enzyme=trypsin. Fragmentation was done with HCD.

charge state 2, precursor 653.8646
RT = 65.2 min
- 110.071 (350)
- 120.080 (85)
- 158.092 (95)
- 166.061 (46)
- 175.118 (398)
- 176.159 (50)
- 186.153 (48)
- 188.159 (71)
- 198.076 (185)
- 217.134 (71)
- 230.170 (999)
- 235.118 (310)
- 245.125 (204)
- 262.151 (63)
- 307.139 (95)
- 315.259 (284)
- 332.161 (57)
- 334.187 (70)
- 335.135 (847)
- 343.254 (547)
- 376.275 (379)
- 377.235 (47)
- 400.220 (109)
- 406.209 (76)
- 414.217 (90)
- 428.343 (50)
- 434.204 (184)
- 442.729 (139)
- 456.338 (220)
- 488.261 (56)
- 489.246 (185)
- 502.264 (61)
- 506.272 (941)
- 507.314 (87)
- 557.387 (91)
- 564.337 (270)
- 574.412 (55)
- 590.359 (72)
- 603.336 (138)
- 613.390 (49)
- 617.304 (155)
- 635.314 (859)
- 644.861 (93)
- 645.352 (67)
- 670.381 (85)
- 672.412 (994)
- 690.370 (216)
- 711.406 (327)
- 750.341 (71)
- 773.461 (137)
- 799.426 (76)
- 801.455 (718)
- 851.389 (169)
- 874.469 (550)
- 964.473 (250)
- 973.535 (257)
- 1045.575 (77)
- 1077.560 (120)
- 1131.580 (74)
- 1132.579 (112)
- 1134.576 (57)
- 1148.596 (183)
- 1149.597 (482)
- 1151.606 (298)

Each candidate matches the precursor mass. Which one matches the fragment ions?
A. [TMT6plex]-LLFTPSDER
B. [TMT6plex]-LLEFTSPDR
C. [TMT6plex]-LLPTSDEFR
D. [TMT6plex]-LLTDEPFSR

[TMT6plex]-LLTDEPFSR, labeled D. Matched b and y ions: 5 for A, 5 for B, 5 for C and 13 for D.

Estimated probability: 99%
Labelled peaks: {"imm F": 120.08, "y(1)-17": 158.09, "y(1)": 175.12, "tag ion": 230.17, "y(2)-17": 245.13, "y(2)": 262.15, "a(1)": 315.26, "int. PFS": 332.16, "b(1)": 343.25, "a(2)": 428.34, "b(2)": 456.34, "y(4)-18": 488.26, "y(4)-17": 489.25, "y(4)": 506.27, "b(3)": 557.39, "y(5)-18": 617.30, "y(5)": 635.31, "p-18^2": 644.86, "p-17^2": 645.35, "b(4)": 672.41, "y(6)": 750.34, "a(5)": 773.46, "b(5)": 801.46, "y(7)": 851.39, "y(8)": 964.47, "b(7)": 1045.58}